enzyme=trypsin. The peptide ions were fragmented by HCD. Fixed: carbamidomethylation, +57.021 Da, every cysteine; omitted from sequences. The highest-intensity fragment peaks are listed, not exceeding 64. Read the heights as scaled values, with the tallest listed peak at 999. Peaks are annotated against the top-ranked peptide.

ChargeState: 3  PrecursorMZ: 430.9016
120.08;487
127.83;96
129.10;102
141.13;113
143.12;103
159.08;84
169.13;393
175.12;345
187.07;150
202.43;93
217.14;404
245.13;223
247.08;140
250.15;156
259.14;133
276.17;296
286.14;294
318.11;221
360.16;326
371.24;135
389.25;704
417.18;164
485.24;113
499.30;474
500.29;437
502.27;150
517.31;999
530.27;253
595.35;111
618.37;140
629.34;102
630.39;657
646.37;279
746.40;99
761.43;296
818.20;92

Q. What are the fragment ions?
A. 175.12 [y1 +R] | 276.17 [y2 +T] | 389.25 [y3 +L] | 517.31 [y4 +Q] | 630.39 [y5 +L] | 761.43 [y6 +M] | 245.13 [b2 +LM] | 360.16 [b3 +D] | 530.27 [b5 +AV] | 259.14 [y2-NH3] | 371.24 [y3-H2O] | 499.30 [y4-H2O] | 500.29 [y4-NH3] | 250.15 [y4-H2O^2] | 217.14 [a2] | 159.08 [internal-DA-CO] | 187.07 [internal-DA] | 247.08 [internal-MD] | 286.14 [internal-DAV] | 318.11 [internal-MDA] | 417.18 [internal-MDAV]

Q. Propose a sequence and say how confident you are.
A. LMDAVMLQLTR
Confidence in the match: near certain

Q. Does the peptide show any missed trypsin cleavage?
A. No missed cleavages.